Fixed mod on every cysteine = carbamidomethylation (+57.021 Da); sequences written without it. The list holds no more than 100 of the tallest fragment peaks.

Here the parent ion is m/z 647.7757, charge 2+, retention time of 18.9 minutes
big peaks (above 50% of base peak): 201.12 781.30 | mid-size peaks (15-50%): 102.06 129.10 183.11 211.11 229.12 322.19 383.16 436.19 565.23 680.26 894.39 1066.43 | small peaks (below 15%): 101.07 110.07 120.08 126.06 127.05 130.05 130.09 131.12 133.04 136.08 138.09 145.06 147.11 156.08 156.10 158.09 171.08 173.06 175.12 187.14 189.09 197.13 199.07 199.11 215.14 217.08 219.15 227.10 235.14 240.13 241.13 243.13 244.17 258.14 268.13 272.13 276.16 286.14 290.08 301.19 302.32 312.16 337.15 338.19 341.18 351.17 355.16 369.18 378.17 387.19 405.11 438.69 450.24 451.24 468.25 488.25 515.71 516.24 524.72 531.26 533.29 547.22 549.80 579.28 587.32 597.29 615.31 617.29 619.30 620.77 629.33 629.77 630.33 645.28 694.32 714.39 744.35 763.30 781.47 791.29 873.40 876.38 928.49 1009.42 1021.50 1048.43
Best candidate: EVGDLTDECEK (99%)
Elemental formula: C51H83N13O24S
Calculated mass: 1293.5395 Da
Matched intensity: 65%
Backbone bonds with an ion: 9 of 10
Stretches of unproven order: E1-V2
Peaks accounted for: a1 102.06, y1-H2O 129.10, y1-NH3 130.09, imm C(cam) 133.04, internal-GD-CO 145.06, y1 147.11, internal-GD 173.06, internal-LT-CO 187.14, internal-TD-CO 189.09, internal-LT-H2O 197.13, internal-TD-H2O 199.07, a2 201.12, b2-H2O 211.11, internal-LT 215.14, internal-TD 217.08, b2 229.12, a3 258.14, b3-H2O 268.13, internal-VGD 272.13, y2 276.16, b3 286.14, internal-EC 290.08, b4-H2O 383.16, internal-GDLT 387.19, internal-DEC 405.11, y3 436.19, y7-H2O^2 438.69, y9-H2O^2 524.72, y4-H2O 547.22, y4 565.23, b6-H2O 597.29, y5 680.26, y6-H2O 763.30, y6 781.30, y7-H2O 876.38, y7 894.39, y8 1009.42, y9-H2O 1048.43, y9 1066.43

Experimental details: The sample was obtained from Giardia duodenalis assemblage B. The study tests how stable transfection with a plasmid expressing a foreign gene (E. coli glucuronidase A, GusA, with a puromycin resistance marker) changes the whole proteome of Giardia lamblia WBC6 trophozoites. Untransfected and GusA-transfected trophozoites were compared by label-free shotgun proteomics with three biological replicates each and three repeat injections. The sample: strain: WBC6; material: trophozoites; genotype: wild type (untransfected); medium: modified TYI-S-33. Proteins were subjected to digestion with trypsin. How were the spectra acquired? On Q Exactive HF, using HCD.